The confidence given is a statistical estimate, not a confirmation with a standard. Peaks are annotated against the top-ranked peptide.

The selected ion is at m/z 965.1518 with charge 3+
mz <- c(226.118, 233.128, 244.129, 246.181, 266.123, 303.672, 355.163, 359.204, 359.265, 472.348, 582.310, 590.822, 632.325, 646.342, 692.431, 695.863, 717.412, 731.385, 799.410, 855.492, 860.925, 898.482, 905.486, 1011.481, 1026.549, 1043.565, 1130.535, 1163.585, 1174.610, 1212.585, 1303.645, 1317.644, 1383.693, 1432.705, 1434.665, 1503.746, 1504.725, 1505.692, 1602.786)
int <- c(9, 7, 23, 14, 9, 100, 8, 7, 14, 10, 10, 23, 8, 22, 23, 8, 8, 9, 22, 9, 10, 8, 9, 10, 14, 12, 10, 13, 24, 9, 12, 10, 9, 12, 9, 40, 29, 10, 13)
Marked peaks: y(2) +VK = 246.181, y(3) +I = 359.265, y(4) +I = 472.348, y(6) +GY = 692.431, y(7) +Y = 855.492, y(9) +ST = 1043.565, y(10) +M = 1174.610, y(11) +E = 1303.645, y(12) +E = 1432.705, y(13) +A = 1503.746, y(14) +V = 1602.786, b(2) +KD = 244.129, b(7) = 799.410, b(8) +V = 898.482, b(9) +Q = 1026.549, b(10) +H = 1163.585, b(10)++ = 582.310, b(11)++ +Q = 646.342, b(12)++ +V = 695.863, b(13)++ +A = 731.385, b(2)-H2O = 226.118, b(3)-H2O = 355.163, b(18)-NH3++ = 1011.481, int(QH) = 266.123
Best match: KDEIALEVQHQVAEEMSTYGYIIVK, probability 0.90
PTMs: none
Formula: C129H205N31O42S
Calculated monoisotopic mass: 2892.4579 Da
Precursor error: -8.4 ppm
Share of listed intensity explained: 57%
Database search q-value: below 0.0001
Protein's organism: Streptococcus mutans
Observed mass: 2892.434 Da
Order not shown by the fragments: K1-D2, E3-E7, S17-T18, G20-Y21, V24-K25

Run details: Derived from Streptococcus mutans serotype C. Sample conditions: material: cytoplasmic membrane; medium: Terleckyj defined medium; genotype: wild type. Proteins were proteolysed with trypsin. Tandem mass spectra were obtained on Q Exactive HF.